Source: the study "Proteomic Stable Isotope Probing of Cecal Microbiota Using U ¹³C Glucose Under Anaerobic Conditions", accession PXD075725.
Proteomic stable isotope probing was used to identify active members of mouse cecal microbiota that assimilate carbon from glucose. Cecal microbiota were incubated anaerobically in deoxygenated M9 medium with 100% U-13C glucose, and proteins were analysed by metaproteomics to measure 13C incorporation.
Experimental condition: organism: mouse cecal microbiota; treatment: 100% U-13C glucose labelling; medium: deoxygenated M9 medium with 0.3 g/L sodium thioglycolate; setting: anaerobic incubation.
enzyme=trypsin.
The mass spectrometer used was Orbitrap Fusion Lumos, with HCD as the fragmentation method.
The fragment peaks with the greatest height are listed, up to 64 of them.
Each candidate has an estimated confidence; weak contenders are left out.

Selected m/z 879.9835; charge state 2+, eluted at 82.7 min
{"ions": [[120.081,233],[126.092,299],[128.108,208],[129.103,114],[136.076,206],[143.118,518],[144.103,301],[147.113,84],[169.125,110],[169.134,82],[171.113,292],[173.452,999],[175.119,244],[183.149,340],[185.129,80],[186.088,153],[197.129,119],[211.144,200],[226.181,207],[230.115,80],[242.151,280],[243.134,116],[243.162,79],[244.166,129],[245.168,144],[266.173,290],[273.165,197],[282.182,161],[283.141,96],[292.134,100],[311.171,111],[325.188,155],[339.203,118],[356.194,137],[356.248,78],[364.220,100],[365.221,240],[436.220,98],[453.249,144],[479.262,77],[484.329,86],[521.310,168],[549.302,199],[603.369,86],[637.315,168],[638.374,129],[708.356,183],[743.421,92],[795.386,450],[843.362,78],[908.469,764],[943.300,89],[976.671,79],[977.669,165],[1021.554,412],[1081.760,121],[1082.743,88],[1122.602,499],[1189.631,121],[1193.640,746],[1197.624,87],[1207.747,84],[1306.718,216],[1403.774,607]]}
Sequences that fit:
- GIANPIATILSAAMM[+15.9949]LR [50%]
- GIANPIATILSAAM[+15.9949]MLR [50%]
Localization is not certain.
Interpreted peaks, assuming the first: 175.119 y1+; 637.315 y5+; 708.356 y6+; 795.386 y7+; 908.469 y8+; 1021.554 y9+; 1122.602 y10+; 1193.640 y11+; 1306.718 y12+; 1403.774 y13+; 171.113 b2+; 242.151 b3+; 356.194 b4+; 453.249 b5+; 436.220 b5-NH3+; 549.302 b6-NH3+; 143.118 a2+; 183.149 int PI-CO; 185.129 int IA; 186.088 int AN; 211.144 int PI; 230.115 int SAA; 282.182 int PIA; 283.141 int ANP; 325.188 int NPI